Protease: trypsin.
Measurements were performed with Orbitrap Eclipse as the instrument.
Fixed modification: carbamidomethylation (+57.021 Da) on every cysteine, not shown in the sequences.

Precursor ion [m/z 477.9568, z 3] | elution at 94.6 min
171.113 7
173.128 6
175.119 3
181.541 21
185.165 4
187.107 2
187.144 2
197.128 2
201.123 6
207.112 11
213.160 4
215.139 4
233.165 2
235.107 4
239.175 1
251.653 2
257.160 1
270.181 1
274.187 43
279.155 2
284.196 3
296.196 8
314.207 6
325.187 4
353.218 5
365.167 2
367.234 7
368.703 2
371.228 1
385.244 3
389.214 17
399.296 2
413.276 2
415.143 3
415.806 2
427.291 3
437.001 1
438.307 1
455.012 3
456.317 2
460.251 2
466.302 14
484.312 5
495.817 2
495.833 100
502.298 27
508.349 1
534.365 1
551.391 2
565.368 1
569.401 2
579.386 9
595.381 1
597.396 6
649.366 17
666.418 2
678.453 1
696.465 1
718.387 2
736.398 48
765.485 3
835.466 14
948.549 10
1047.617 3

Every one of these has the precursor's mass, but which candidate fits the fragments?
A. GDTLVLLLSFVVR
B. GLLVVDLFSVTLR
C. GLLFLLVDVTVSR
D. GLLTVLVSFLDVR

Answer: D
Matched b and y ion counts: 2 for A, 3 for B, 3 for C and 18 for D.

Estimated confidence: 99%
Peak identities:
m/z 175.12: y1
m/z 274.19: y2
m/z 389.21: y3
m/z 502.30: y4
m/z 251.65: y4(2+)
m/z 649.37: y5
m/z 325.19: y5(2+)
m/z 736.40: y6
m/z 368.70: y6(2+)
m/z 835.47: y7
m/z 948.55: y8
m/z 1047.62: y9
m/z 171.11: b2
m/z 284.20: b3
m/z 385.24: b4
m/z 484.31: b5
m/z 597.40: b6
m/z 696.47: b7
m/z 257.16: y2-NH3
m/z 718.39: y6-H2O
m/z 367.23: b4-H2O
m/z 466.30: b5-H2O
m/z 579.39: b6-H2O
m/z 678.45: b7-H2O
m/z 765.49: b8-H2O
m/z 456.32: a5
m/z 569.40: a6
m/z 173.13: TV-CO internal
m/z 185.17: VL-CO internal
m/z 187.11: VS internal
m/z 187.14: LT-CO internal
m/z 197.13: LT-H2O internal
m/z 201.12: TV internal
m/z 207.11: SF-CO internal
m/z 213.16: VL internal
m/z 215.14: LT internal
m/z 235.11: SF internal
m/z 296.20: LTV-H2O internal
m/z 314.21: LTV internal
m/z 413.28: TVLV internal
m/z 427.29: LLTV internal